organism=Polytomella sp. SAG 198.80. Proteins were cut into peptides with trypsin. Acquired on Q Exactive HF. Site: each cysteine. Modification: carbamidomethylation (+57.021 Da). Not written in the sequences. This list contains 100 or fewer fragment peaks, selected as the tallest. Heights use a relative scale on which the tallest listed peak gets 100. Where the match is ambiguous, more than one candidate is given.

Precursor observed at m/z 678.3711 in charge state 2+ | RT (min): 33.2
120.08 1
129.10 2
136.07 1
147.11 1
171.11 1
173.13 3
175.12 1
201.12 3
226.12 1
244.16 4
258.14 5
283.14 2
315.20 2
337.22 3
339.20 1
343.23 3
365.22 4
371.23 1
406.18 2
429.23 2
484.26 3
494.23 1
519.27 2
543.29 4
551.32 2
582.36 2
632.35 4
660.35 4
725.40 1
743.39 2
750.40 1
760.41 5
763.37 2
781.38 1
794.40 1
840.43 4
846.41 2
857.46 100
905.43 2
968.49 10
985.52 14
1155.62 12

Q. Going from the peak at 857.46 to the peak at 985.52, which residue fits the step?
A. The gap comes to 128.06. The residue that fits is glutamine (Q), residue mass 128.06.

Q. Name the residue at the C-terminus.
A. Arginine [R].

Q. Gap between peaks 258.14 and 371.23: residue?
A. Between the peaks lies a gap of 113.09, matching leucine or isoleucine (L/I), for which the residue mass is 113.08.

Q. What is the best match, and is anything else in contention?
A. SLGLQPQLLACR
P(correct): 99%

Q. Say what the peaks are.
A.
y1 +R: 175.12
y3 +AC: 406.18
y4 +L: 519.27
y5 +L: 632.35
y6 +Q: 760.41
y7 +P: 857.46
y7++: 429.23
y8 +Q: 985.52
y10 +GL: 1155.62
b2 +SL: 201.12
b3 +G: 258.14
b4 +L: 371.23
y6-NH3: 743.39
y7-NH3: 840.43
y8-NH3: 968.49
a2: 173.13
a4: 343.23
internal LG: 171.11
internal QP: 226.12
internal LQP: 339.20

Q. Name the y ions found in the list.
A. y1, y3, y4, y5, y6, y7, y8 and y10.

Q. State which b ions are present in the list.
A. b2, b3 and b4.

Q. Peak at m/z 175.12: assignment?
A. Ion: y1. m/z: 175.12. Corresponds to the last residue (R), charge 1+.

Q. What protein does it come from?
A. CTP synthase (PPAR00522_LOCUS21650, A0A7S0VQB1, Polytomella parva), residues 206 to 217.